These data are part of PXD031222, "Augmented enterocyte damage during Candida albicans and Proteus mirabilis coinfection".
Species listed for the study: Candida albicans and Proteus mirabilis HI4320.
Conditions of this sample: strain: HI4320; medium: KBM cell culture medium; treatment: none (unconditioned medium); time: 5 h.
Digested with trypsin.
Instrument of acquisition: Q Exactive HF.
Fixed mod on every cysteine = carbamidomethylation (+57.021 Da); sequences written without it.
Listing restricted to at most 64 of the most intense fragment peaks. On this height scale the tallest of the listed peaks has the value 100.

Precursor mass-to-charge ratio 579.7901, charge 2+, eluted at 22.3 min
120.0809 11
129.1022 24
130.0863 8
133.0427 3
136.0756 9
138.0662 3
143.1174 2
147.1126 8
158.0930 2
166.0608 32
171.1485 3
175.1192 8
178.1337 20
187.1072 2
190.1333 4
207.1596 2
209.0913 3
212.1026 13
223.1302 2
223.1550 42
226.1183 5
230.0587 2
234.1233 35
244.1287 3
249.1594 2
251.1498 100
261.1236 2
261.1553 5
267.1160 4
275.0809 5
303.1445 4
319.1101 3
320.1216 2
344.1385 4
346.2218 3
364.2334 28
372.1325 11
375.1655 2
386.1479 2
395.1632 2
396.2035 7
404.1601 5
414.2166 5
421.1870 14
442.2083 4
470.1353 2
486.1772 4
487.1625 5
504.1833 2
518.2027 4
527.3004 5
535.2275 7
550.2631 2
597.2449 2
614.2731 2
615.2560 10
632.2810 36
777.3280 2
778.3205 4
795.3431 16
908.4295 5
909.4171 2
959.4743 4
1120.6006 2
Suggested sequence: LHIYPNCNK - 99%
Mods: only the fixed ones | Monoisotopic mass: 1157.5652 Da | Share of listed intensity explained: 65% | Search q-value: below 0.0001 | Protein's organism: Proteus mirabilis | Observed mass: 1157.566 Da | Residues the ladder does not order: L1-H2
Annotated peaks: 251.1498 is b(2); 223.1550 is a(2); 632.2810 is y(5); 364.2334 is b(3); 129.1022 is y(1)-18; 795.3431 is y(6); 421.1870 is y(3); 212.1026 is internal-PN; 372.1325 is internal-PNC; 615.2560 is y(5)-17; 136.0756 is imm Y; 130.0863 is y(1)-17; 147.1126 is y(1); 535.2275 is y(4); 261.1553 is y(2); 275.0809 is internal-NC; 908.4295 is y(7); 404.1601 is y(3)-17; 527.3004 is b(4); 486.1772 is internal-PNCN; 778.3205 is y(6)-17; 518.2027 is y(4)-17; 244.1287 is y(2)-17; 133.0427 is imm C(cam); 346.2218 is b(3)-18; 261.1236 is internal-YP; 375.1655 is internal-YPN